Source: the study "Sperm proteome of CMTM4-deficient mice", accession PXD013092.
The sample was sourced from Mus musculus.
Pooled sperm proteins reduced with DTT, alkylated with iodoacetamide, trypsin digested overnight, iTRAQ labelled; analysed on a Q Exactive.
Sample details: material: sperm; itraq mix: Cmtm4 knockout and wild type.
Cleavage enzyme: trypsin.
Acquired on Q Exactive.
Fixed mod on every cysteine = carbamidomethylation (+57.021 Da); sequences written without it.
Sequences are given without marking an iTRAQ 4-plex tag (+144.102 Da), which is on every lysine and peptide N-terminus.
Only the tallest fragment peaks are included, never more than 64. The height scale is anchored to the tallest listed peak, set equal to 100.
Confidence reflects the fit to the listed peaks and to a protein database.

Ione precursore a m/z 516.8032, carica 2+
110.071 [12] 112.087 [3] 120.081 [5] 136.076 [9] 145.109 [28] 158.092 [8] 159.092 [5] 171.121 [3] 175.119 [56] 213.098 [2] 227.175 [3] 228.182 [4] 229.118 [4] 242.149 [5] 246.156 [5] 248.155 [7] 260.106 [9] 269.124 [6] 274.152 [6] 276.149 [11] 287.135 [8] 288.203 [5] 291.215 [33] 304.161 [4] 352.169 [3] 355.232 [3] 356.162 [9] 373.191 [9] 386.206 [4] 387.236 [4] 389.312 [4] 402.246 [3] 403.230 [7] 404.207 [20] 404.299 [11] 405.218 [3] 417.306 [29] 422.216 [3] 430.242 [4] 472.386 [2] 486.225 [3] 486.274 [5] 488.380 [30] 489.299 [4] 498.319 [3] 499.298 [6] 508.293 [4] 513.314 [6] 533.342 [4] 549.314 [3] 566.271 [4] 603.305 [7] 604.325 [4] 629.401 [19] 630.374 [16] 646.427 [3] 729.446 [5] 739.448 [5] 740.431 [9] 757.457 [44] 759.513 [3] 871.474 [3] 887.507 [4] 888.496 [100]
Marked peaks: y1 +R 175.119, y2 +E 304.161, y3 +V 403.230, y5 +IL 629.401, y6 +Q 757.457, b1 +M 276.149, b2 +Q 404.207, b4 +IL 630.374, b5 +V 729.446, y1-NH3 158.092, y2-NH3 287.135, y3-NH3 386.206, y6-H2O 739.448, y6-NH3 740.431, a1 248.155, a3 489.299, p-NH3²⁺ 508.293, internal QIL 355.232, R-NH3 immonium 112.087, whole tag 145.109
Putative peptide: MQILVER [0.98]
PTMs: only the fixed ones; Formula: C42[13C]3H81N12[15N]O12S; Monoisotopic mass: 1031.5919 Da; Precursor mass error: -0.1 ppm; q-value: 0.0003; From protein: E3 ubiquitin-protein ligase UBR4 (Ubr4, A2AN08); Species: Mus musculus; Observed mass: 1031.592 Da